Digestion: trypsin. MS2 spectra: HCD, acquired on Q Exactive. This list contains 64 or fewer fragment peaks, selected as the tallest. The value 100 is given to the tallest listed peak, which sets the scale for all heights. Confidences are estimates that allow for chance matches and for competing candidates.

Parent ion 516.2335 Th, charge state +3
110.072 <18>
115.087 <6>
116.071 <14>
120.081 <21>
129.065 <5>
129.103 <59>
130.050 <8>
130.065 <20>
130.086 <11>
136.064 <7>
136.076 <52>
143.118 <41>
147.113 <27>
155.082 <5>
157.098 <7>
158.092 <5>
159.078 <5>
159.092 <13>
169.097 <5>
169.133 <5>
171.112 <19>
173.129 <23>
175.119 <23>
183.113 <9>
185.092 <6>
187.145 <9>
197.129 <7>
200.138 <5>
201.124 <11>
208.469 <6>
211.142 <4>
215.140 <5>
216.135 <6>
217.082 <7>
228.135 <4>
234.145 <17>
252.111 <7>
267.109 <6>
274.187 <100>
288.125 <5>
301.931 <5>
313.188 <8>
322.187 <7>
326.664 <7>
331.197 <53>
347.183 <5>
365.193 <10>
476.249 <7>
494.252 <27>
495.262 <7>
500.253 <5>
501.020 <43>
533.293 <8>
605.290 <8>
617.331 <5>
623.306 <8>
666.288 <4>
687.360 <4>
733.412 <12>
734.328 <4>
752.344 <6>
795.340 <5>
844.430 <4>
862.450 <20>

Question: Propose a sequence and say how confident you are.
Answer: LNHEWDEEYPSK
Confidence: very high

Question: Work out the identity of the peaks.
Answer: imm. H = 110.07 | y1-H2O+ = 129.10 | y1-NH3+ = 130.09 | imm. Y = 136.08 | y1+ = 147.11 | y3-H2O++ = 157.10 | imm. W = 159.09 | a2+ = 200.14 | y2-H2O+ = 216.14 | b2+ = 228.14 | y2+ = 234.15 | y3-H2O+ = 313.19 | y3+ = 331.20 | b3-H2O+ = 347.18 | b3+ = 365.19 | y4-H2O+ = 476.25 | y5-H2O+ = 605.29 | y5+ = 623.31 | y6-H2O+ = 734.33 | y6+ = 752.34 | b6+ = 795.34

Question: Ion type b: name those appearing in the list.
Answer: b2, b3 and b6.

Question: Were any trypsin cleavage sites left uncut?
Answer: None present.

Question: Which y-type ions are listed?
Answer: y1, y2, y3, y5 and y6.

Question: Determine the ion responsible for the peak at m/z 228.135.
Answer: Assignment for m/z 228.135: b2+, i.e. the first 2 residues (LN), charge 1+.